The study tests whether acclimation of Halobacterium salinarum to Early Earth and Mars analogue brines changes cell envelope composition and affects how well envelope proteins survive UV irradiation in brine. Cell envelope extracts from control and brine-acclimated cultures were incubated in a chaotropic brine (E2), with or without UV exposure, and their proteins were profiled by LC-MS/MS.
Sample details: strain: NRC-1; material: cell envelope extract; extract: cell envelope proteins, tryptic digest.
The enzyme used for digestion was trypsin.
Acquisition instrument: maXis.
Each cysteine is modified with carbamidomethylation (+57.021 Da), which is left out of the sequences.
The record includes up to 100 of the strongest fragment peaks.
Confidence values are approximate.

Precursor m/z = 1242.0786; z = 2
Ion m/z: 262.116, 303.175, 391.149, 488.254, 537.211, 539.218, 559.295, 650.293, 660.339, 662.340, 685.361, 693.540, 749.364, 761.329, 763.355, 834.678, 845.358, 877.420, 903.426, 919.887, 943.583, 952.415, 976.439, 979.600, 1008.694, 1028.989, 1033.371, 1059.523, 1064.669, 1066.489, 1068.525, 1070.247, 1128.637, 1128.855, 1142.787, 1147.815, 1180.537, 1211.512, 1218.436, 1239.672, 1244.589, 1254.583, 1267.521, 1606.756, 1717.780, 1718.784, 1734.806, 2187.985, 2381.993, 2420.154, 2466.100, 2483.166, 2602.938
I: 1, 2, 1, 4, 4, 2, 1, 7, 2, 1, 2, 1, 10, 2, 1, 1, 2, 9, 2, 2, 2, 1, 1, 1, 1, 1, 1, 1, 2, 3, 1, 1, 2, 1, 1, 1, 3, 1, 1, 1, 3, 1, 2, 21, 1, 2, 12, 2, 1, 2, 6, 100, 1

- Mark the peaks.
  2483.166 (p); 1606.756 (y(16)); 1734.806 (y(17)); 749.364 (b(6)); 877.420 (b(7)); 650.293 (b(5)); 537.211 (b(4)); 488.254 (y(5)); 1066.489 (y(11)); 903.426 (y(10)); 660.339 (y(7)); 685.361 (b(6)-CH4SO); 1718.784 (y(17)-NH3 13C); 303.175 (y(3)); 559.295 (y(6)); 1028.989 (y(20)-H2O²⁺); 1717.780 (y(17)-NH3); 262.116 (b(2)); 391.149 (b(3)-H2O)

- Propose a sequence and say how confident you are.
  NFM(ox)QLVQPDNTIYGGETAANGAR
Estimated confidence: near certain
Also possible: -

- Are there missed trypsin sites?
  No missed sites.

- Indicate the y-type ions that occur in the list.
  y3, y5, y6, y7, y10, y11, y16 and y17.

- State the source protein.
  Dipeptide ABC transporter dipeptide-binding (dppA, Q9HMW9), residues 192 to 214; number of other genes with the same peptide: 1.

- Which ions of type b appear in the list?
  b2, b4, b5, b6 and b7.